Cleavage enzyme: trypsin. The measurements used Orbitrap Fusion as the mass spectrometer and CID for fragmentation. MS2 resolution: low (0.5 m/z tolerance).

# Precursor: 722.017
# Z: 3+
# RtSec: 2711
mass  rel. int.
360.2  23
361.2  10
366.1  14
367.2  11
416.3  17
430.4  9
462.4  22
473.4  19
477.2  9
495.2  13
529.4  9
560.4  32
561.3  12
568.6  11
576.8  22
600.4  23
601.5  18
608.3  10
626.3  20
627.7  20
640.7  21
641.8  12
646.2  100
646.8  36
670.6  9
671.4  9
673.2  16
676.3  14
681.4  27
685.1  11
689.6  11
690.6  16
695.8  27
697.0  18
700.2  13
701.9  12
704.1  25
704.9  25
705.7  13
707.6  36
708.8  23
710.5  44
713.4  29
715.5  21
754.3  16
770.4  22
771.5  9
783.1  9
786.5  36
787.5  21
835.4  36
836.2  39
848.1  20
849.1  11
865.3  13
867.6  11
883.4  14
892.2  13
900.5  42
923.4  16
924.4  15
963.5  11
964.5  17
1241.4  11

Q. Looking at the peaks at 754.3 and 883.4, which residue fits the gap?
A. A gap of 129.1 fits glutamate (E), residue mass 129.0.

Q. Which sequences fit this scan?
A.
#1 LDHEMQEETQHADALLQR, near certain

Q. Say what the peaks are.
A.
366.1,b3
416.3,y3
477.2,b4-H2O
495.2,b4
529.4,y4
576.8,y10++
600.4,y5
608.3,b5-H2O
626.3,b5
646.2,y16+++
715.5,y6
754.3,b6
783.1,b13++
786.5,y7
787.5,y7 isotope
835.4,y14++
865.3,b7-H2O
883.4,b7
923.4,y8
1241.4,b10